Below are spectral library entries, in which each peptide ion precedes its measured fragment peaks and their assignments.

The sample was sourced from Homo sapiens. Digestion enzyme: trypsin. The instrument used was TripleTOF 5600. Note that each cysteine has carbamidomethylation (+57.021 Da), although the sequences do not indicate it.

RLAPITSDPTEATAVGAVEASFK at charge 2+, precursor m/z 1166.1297
199.105 = 5 | 229.116 = 5 | 294.182 = 10 (y2) | 296.152 = 4 | 300.156 = 8 (int. AVE) | 303.178 = 5 | 341.226 = 10 (b3) | 357.176 = 4 (int. GAVE)
381.222 = 6 | 382.201 = 4 | 428.268 = 4 | 452.240 = 5 | 452.257 = 16 (y4) | 496.249 = 4 | 514.257 = 5 | 523.380 = 8
551.363 = 4 (b5) | 551.396 = 4 | 552.376 = 4 | 581.291 = 21 (y5) | 582.308 = 6 (b11-H2O^2+) | 591.322 = 6 (b11^2+) | 626.839 = 7 (b12^2+) | 652.404 = 5 (b6)
668.356 = 7 (b13-H2O^2+) | 680.366 = 6 (y6) | 703.879 = 13 (b14-H2O^2+) | 739.464 = 7 | 782.492 = 6 | 808.430 = 10 (y8) | 808.454 = 10 | 810.456 = 6
836.460 = 5 (b8-H2O) | 837.475 = 11 | 854.486 = 100 (b8) | 855.461 = 10 | 907.505 = 8 (y9) | 1052.554 = 5 (b10) | 1052.607 = 7 | 1079.593 = 4 (y11)
1098.631 = 4 | 1150.639 = 4 | 1157.094 = 5 (parent-H2O^2+) | 1157.634 = 4 | 1181.606 = 4 (b11) | 1182.639 = 6 | 1252.682 = 5 | 1253.659 = 4
1280.796 = 5 | 1281.726 = 6 | 1281.764 = 4 | 1394.856 = 5 | 1424.771 = 17 | 1427.695 = 4 | 1477.753 = 7 (y15) | 1477.830 = 11
1478.799 = 8 | 1495.835 = 13
Probability: 99%